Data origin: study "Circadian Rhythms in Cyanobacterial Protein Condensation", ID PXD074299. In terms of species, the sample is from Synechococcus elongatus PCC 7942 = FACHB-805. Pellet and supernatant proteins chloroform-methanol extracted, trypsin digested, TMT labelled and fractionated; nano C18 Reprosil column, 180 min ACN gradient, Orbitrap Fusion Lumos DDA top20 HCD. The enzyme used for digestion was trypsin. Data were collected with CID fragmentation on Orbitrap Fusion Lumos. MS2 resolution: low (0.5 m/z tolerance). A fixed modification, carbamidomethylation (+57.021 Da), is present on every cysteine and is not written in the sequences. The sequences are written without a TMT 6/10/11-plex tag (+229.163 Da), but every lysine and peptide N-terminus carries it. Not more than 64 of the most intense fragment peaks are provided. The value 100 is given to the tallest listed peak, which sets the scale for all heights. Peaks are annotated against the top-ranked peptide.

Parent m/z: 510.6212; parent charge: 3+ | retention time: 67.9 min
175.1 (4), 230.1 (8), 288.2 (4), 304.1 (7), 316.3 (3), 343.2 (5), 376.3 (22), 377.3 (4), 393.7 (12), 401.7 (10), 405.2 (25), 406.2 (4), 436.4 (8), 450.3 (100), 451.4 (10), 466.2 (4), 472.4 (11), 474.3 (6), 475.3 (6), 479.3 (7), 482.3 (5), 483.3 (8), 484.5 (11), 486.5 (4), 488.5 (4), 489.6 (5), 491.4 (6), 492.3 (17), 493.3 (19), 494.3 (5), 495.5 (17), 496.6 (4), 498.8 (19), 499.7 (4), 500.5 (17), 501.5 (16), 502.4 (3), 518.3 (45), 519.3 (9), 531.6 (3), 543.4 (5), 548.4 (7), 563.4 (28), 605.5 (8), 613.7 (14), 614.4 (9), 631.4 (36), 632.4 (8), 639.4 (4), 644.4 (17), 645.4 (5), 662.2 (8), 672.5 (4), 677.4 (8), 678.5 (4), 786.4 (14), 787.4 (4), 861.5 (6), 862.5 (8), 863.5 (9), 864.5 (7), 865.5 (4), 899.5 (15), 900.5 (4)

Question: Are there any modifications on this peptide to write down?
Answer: The answer is no.

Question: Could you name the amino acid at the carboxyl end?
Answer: Arginine [R].

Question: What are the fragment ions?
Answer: 175.1 y1 +R; 304.1 y2 +E; 405.2 y3 +T; 518.3 y4 +L; 631.4 y5 +L; 472.4 b3 +QGG; 543.4 b4 +A; 672.5 b5 +E; 786.4 b6 +N; 393.7 b6^2; 899.5 b7 +L; 450.3 b7^2; 563.4 b9^2 +LL; 644.4 a5; 406.2 y3 13C; 519.3 y4 13C; 632.4 y5 13C; 787.4 b6 13C; 900.5 b7 13C

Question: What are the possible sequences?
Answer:
#1 QGGAENLLLTER (very strong)

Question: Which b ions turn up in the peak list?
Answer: b3, b4, b5, b6, b7 and b9.

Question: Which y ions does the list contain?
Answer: y1, y2, y3, y4 and y5.

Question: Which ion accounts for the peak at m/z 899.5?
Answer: That's b7 at m/z 899.5, in other words the first 7 residues (QGGAENL), charge 1+.

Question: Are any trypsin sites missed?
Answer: None were missed.